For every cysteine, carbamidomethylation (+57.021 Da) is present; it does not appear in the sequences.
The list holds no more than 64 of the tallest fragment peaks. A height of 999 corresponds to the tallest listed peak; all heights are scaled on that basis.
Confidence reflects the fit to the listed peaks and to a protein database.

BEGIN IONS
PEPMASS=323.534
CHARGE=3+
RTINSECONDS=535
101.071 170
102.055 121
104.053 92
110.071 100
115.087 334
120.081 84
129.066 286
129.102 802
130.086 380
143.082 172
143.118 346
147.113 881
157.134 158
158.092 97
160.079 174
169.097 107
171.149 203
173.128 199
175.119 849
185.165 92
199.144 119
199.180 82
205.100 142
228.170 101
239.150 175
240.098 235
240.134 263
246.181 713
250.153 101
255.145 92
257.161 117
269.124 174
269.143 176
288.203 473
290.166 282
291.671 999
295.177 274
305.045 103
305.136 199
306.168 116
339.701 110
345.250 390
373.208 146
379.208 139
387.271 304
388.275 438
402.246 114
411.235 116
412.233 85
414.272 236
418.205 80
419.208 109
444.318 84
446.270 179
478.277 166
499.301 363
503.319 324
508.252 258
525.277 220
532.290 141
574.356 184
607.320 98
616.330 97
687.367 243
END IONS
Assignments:
mz,ion
147.113,y1+ +K
246.181,y2+ +V
345.250,y3+ +V
173.128,y3++
444.318,y4+ +V
257.161,b2+ +KQ
411.235,b4+ +PG
525.277,b5+ +N
129.102,y1-H2O+
130.086,y1-NH3+
228.170,y2-H2O+
412.233,y8-NH3++
239.150,b2-H2O+
240.134,b2-NH3+
120.081,b2-H2O++
169.097,b3-NH3++
508.252,b5-NH3+
607.320,b6-NH3+
269.124,int(PGN)
101.071,immonium Q
Best hit: KQPGNVVVK (prob. 99%)
Mods: none
Elemental formula: C43H77N13O12
Matched intensity: 36%
Bonds covered: 6 of 8
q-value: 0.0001
From protein: Cytochrome c oxidase subunit 1 (ctaD, D6AX10)
Species: Streptomyces albidoflavus
Order taken from the database: K1-Q2, P3-G4

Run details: The digestion used trypsin. Acquisition: HCD on Orbitrap Exploris 480.